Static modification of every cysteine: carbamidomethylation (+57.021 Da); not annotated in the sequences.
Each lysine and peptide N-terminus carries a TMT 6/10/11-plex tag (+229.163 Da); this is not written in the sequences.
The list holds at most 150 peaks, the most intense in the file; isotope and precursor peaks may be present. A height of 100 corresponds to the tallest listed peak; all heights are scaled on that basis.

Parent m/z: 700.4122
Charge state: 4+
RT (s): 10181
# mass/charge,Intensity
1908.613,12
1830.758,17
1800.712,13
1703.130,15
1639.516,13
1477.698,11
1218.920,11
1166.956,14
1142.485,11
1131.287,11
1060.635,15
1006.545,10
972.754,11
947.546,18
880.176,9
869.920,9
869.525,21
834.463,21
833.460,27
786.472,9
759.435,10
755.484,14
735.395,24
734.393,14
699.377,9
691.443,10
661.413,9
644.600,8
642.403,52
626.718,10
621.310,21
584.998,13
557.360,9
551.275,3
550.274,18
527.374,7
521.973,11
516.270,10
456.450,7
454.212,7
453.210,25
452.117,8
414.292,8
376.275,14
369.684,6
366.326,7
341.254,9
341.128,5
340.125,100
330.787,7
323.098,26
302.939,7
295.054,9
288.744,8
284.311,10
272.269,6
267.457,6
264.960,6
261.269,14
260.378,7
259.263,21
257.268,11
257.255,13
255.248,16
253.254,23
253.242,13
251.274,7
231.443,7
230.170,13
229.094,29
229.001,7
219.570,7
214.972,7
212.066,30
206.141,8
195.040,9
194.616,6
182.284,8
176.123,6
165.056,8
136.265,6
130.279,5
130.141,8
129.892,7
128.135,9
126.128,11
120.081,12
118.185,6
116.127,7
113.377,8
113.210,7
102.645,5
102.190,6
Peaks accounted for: 642.403 b4 | 869.525 b6 | 376.275 y1 | 755.484 b5 | 230.170 cleaved tag | 126.128 reporter | 691.443 y4 | 128.135 reporter | 414.292 b2 | 130.141 reporter | 527.374 b3
Hits:
1. ALLDLNIDLPEDKAQMALK	90%
Mods: only the fixed ones
Molecular formula: C117[13C]12H219N26[15N]3O36S
Precursor error: -1.2 ppm
Matched intensity: 14%
Bonds covered: 7 of 18
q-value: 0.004
Protein match: Reticulon-like protein (MGAL_10B026016, A0A8B6EAE0)
Precursor neutral mass: 2797.620 Da

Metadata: The material is from Mytilus galloprovincialis. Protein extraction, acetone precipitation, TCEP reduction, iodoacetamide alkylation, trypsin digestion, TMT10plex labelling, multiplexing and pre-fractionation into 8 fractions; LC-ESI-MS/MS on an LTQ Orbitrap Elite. Recorded for this sample: material: oocytes; multiplexed conditions: seawater control, DMSO 1.5 M, ethylene glycol 1.5 M, each cryoprotectant with flash freezing or monitored slow freezing; fraction: 6. Digest: trypsin. Instrument for these spectra: LTQ Orbitrap Elite.